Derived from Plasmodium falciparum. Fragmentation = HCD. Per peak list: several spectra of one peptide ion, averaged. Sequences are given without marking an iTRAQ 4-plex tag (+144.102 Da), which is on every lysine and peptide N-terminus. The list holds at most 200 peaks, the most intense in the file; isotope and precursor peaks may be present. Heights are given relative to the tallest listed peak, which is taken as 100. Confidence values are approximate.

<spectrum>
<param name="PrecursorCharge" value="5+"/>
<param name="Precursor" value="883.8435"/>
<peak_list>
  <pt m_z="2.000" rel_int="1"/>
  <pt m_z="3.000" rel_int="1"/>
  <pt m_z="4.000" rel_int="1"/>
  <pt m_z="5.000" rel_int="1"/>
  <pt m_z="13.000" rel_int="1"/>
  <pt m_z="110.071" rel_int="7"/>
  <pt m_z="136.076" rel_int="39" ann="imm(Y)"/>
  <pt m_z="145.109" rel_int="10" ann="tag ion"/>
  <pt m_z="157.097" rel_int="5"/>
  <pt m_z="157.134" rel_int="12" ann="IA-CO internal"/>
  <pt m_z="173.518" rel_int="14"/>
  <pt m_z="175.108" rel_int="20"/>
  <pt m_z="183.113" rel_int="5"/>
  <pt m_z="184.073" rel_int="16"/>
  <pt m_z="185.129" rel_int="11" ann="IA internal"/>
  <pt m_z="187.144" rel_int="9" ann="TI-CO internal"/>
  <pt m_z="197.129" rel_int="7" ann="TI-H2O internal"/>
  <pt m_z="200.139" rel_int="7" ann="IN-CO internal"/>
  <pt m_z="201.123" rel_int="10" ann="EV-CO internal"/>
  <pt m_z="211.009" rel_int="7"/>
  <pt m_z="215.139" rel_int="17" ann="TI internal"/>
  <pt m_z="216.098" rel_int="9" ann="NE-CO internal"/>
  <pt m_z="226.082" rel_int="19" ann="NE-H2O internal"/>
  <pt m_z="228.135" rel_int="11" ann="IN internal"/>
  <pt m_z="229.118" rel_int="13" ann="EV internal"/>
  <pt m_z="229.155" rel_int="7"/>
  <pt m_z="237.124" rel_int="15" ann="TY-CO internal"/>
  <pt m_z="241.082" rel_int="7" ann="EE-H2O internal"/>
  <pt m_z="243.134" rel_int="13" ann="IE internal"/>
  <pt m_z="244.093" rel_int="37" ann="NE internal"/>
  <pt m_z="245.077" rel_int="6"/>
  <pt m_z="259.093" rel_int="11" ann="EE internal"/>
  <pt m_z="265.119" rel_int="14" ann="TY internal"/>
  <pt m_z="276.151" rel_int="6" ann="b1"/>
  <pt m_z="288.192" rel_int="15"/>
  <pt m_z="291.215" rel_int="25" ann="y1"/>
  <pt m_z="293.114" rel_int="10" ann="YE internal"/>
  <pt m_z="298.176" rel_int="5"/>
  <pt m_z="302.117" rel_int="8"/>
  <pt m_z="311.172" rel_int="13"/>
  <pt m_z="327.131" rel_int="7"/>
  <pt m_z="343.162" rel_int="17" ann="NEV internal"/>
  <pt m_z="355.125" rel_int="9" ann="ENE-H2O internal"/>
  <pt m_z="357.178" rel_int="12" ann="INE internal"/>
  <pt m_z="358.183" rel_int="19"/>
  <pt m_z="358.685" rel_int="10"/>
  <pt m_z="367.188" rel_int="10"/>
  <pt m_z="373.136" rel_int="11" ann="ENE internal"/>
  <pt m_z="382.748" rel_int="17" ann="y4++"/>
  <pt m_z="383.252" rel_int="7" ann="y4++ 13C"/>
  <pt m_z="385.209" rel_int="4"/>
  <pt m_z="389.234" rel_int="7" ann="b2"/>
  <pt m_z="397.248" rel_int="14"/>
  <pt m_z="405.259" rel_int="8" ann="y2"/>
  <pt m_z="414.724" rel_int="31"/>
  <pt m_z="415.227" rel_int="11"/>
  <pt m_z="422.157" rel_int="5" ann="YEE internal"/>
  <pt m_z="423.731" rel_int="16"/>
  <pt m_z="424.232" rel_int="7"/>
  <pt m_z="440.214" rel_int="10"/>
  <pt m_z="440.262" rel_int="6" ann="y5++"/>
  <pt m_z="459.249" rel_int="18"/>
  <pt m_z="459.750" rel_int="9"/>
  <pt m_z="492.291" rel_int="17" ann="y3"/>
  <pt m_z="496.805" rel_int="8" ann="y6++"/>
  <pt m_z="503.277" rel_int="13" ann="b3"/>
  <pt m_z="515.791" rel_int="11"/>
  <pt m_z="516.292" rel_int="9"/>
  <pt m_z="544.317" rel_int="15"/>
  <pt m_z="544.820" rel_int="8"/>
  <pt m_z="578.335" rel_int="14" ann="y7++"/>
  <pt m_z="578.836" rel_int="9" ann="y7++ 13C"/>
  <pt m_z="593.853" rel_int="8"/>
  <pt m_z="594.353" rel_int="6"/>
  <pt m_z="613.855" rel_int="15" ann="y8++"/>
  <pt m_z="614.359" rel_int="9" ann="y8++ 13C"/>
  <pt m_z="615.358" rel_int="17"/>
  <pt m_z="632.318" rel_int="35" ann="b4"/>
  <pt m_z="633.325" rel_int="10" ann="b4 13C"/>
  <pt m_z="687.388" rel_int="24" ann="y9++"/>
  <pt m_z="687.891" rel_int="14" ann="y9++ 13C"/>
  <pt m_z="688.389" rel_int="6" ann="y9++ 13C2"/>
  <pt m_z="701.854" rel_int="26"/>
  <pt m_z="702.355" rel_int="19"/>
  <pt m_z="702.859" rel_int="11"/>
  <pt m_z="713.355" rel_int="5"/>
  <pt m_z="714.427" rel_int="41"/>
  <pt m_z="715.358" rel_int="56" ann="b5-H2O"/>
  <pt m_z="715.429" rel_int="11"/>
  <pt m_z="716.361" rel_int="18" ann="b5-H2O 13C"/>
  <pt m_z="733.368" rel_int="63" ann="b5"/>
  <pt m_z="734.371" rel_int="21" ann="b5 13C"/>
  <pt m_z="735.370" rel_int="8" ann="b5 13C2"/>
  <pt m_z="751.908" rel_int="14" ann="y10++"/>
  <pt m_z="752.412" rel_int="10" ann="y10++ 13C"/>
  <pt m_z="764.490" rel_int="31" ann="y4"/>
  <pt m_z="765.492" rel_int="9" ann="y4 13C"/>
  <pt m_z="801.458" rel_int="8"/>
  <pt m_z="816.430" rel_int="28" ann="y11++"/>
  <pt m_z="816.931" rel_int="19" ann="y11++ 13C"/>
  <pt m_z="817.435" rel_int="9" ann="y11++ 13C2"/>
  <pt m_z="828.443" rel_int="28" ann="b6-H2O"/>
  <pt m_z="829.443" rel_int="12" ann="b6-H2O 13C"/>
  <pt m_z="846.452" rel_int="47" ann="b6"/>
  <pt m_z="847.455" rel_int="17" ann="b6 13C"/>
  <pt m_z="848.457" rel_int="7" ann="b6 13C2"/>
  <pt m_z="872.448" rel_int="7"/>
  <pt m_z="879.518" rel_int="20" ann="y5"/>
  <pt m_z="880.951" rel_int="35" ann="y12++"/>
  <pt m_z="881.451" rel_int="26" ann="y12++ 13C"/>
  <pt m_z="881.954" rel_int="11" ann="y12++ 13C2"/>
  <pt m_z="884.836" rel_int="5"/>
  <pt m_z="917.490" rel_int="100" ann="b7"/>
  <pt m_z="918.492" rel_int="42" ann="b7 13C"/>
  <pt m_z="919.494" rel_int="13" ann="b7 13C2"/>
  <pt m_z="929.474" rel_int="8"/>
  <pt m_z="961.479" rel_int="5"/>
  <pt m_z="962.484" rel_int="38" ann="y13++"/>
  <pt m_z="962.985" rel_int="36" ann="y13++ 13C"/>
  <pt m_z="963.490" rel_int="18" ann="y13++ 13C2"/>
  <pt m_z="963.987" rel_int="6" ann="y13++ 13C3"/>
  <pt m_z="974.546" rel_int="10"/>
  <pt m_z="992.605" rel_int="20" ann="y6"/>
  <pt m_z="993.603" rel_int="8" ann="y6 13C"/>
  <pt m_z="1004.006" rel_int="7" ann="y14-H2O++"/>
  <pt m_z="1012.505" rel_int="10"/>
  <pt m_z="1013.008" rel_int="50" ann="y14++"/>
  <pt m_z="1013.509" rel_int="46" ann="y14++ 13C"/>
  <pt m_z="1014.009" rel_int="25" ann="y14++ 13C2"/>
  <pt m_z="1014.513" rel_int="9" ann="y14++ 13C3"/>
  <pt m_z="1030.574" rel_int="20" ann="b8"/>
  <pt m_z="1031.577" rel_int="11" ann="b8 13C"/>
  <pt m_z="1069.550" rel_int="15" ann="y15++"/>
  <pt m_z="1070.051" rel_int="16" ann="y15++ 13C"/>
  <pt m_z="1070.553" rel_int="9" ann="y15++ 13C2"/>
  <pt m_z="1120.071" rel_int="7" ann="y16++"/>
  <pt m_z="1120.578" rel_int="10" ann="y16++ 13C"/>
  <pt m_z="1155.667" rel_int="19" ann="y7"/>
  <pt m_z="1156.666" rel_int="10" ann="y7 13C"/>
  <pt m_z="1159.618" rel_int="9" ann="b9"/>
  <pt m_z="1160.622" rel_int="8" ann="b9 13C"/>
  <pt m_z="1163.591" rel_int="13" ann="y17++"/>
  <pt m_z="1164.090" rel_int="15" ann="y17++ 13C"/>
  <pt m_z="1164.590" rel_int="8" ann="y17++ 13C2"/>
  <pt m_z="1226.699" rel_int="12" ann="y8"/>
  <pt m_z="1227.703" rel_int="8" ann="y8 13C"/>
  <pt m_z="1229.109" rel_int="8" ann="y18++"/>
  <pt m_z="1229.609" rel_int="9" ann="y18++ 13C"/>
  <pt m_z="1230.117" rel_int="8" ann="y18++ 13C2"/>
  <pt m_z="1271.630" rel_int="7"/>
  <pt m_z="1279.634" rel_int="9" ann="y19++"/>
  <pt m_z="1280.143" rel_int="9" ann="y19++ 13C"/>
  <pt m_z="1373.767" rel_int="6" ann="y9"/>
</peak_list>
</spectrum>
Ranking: {"MINETIAIENEVENLTMSTLTYEEEFAYLDKSNK": 0.99}
Modified residues: only the fixed ones
Chemical formula: C185[13C]9H308N43[15N]3O66S2
Order not shown by the fragments: N10-L15